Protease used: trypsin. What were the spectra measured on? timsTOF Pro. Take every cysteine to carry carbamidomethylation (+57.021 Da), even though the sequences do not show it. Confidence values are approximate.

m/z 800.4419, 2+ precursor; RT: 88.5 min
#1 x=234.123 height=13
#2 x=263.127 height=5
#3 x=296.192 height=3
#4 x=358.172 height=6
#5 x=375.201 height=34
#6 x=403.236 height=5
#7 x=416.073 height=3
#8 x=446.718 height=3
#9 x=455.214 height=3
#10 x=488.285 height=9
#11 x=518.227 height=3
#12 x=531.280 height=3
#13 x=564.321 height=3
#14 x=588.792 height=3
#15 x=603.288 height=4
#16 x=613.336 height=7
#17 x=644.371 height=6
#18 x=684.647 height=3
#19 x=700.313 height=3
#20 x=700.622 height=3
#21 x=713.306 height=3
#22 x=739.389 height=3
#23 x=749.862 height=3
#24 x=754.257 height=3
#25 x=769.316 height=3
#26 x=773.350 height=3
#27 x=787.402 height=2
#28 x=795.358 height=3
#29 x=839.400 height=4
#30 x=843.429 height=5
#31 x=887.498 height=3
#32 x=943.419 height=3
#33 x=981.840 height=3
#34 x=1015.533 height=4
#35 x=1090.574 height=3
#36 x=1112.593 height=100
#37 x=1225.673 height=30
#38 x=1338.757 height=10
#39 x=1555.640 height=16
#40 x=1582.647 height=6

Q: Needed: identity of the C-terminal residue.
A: Arginine, written R.

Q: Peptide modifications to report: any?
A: No, there is none to report.

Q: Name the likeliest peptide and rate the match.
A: NFILPEEIIQEVR [firm]

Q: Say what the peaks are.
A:
1112.593 → y9
375.201 → b3
1225.673 → y10
234.123 → a2
1338.757 → y11
488.285 → b4
613.336 → y10++
644.371 → y5
358.172 → b3-NH3
843.429 → b7
1015.533 → y8
531.280 → y4

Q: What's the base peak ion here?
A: The m/z 1112.593 peak is y9, meaning the last 9 residues (PEEIIQEVR), charge 1+.

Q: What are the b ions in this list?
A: b3, b4 and b7.

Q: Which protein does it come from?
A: MRG domain binding protein (MRGBP, E1BHM1), residues 104 to 116.